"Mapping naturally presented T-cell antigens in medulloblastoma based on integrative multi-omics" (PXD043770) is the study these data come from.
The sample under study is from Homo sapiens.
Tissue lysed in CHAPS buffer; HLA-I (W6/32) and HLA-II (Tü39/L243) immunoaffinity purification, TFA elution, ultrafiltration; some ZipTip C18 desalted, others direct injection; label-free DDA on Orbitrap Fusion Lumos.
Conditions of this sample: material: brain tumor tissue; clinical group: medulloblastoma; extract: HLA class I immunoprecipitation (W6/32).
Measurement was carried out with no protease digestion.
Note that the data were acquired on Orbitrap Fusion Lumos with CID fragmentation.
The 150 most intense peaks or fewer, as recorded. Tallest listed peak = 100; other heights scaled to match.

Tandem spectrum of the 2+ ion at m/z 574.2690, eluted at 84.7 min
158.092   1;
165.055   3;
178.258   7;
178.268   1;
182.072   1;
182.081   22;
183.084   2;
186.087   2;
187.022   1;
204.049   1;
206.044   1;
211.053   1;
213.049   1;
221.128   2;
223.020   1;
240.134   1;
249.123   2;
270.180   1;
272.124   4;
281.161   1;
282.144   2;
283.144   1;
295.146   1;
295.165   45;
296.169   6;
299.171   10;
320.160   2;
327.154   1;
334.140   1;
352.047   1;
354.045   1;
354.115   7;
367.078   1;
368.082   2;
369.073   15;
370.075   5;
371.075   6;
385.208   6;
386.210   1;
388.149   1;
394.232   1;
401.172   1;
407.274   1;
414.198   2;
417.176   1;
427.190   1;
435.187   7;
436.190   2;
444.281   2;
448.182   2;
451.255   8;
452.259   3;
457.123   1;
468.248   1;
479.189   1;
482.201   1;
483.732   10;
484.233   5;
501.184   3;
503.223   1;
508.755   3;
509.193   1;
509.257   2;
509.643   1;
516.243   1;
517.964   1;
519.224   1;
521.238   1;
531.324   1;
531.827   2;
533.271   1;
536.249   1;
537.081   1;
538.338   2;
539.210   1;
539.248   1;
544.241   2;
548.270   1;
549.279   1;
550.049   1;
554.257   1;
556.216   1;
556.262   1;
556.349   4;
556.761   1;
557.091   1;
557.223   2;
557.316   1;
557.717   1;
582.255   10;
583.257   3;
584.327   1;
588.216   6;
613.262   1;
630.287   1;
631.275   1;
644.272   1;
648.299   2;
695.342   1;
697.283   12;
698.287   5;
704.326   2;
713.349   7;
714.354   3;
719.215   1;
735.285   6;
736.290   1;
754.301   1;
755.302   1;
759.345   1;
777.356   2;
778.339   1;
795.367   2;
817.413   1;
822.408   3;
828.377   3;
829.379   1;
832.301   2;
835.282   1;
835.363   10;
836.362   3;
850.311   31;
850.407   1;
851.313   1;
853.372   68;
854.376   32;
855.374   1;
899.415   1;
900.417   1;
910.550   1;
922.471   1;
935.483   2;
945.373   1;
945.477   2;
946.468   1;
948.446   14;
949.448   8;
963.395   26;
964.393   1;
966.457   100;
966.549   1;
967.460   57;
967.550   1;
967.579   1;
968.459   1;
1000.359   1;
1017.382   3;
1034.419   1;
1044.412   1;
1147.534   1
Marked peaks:
y1: 182.081
y2: 295.165
y3: 394.232
y4: 451.255
y6: 713.349
y7: 828.377
y8: 899.415
b2: 249.123
b3: 320.160
b4: 435.187
b5: 582.255
b6: 697.283
b7: 754.301
b8: 853.372
b9: 966.457
y5-H2O: 548.270
y6-H2O: 695.342
b4-H2O: 417.176
b8-H2O: 835.363
b9-H2O: 948.446
a2: 221.128
a5: 554.257
precursor: 1147.534
int. GVL: 270.180
int. DGV: 272.124
int. FAD: 334.140
int. DGVL: 385.208
y1 isotope: 183.084
y2 isotope: 296.169
int. DGVL isotope: 386.210
b4 isotope: 436.190
y4 isotope: 452.259
y5-H2O isotope: 549.279
b5 isotope: 583.257
b6 isotope: 698.287
y6 isotope: 714.354
b7 isotope: 755.302
y7 isotope: 829.379
b8-H2O isotope: 836.362
b8 isotope: 854.376
b8 2nd isotope: 855.374
y8 isotope: 900.417
b9-H2O isotope: 949.448
b9 isotope: 967.460
b9 2nd isotope: 968.459
Ranked matches: {"TFADFDGVLY": 0.99}
Mods: none
Formula: C55H74N10O17
Calculated mass: 1146.5233 Da
Mass error: +0.1 ppm
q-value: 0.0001
Species: Homo sapiens